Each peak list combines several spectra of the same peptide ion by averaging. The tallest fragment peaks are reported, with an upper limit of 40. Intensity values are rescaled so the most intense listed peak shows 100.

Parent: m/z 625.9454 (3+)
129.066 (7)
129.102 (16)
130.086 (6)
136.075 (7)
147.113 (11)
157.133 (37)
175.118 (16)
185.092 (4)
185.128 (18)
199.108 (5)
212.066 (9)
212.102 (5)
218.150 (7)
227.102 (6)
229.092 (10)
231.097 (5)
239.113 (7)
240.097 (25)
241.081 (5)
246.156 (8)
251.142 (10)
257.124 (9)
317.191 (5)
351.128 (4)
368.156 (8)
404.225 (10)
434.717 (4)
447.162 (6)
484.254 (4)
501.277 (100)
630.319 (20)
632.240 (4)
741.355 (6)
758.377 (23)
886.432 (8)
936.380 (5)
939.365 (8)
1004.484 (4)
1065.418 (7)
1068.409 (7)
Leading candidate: NNW[Dioxidation]GQTEQQQEPSAAR
Confidence in the match: confident
Mods: dioxidation on W3
Chemical formula: C75H114N26O31
Calculated mass: 1874.8143 Da
Bonds covered: 11 of 15
Protein match: ATP-dependent protease ATPase subunit HslU (hslU, P0A6H5)
Residues: 141-156
Protein's organism: Escherichia coli
Stretches of unproven order: G4-Q5, T6-Q8
Matched peaks: 175.118 y1+; 185.092 internal PS; 199.108 internal EP-CO; 212.066 b2-NH3+; 227.102 internal EP; 229.092 b2+; 231.097 internal TE; 246.156 y2+; 251.142 y5++; 257.124 internal QQ; 317.191 y3+; 404.225 y4+; 434.717 y8-H2O++; 447.162 b3+; 484.254 y5-NH3+; 501.277 y5+; 630.319 y6+; 632.240 b5+; 741.355 y7-NH3+; 758.377 y7+; 886.432 y8+

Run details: Sample origin: Escherichia coli. Fragmentation mode: HCD.